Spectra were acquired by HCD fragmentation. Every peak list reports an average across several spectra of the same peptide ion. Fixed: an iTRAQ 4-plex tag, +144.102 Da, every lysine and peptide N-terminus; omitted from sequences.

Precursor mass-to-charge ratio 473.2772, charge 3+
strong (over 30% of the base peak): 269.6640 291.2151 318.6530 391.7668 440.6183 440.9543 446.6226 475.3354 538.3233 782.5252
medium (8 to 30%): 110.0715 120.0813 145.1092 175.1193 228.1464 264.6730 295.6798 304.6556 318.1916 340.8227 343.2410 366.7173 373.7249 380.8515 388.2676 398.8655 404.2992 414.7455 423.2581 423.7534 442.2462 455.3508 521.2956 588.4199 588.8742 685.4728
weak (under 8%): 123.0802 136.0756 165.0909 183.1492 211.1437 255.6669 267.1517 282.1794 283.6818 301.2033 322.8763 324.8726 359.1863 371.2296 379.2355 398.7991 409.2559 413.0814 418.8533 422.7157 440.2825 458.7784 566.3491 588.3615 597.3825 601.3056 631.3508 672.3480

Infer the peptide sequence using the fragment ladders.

The 3+ precursor at m/z 473.2772 corresponds to a neutral mass of 1416.810 Da.

y-ion series, C-terminus onward, starting at 19.018 (water plus a proton):
y1 291.2151: +272.1973 = K(+144.10)
y2 404.2992: +113.0841 = L/I
y3 475.3354: +71.0362 = A
y4 588.4199: +113.0845 = L/I
y5 685.4728: +97.0529 = P
y6 782.5252: +97.0524 = P
Spacing between the final y ion and MH+: 635.29 = an unresolved gap

Combined: [635.29]PPLALK. These steps give only the mass of each gap. Each L may be isoleucine.

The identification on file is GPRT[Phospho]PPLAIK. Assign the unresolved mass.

635.29: [iTRAQ4plex]-GPRT[Phospho], 635.291 by calculation
Its calculated mass is 1416.810 Da, and the precursor gives 1416.810.

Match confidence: 0.99
Annotated peaks:
145.1092 tag ion
183.1492 PL-CO internal
211.1437 PL internal
228.1464 b3^2+
269.6640 b4-H3PO4^2+
282.1794 PLA internal
291.2151 y1
318.1916 b5-H3PO4^2+
318.6530 b4^2+
343.2410 y5^2+
366.7173 b6-H3PO4^2+
379.2355 PPLA internal
391.7668 y6^2+
404.2992 y2
423.2581 b7-H3PO4^2+
440.6183 prec-H3PO4^3+
440.9543 prec-H3PO4^3+ 13C
458.7784 b8-H3PO4^2+
475.3354 y3
538.3233 b4-H3PO4
588.4199 y4
685.4728 y5
782.5252 y6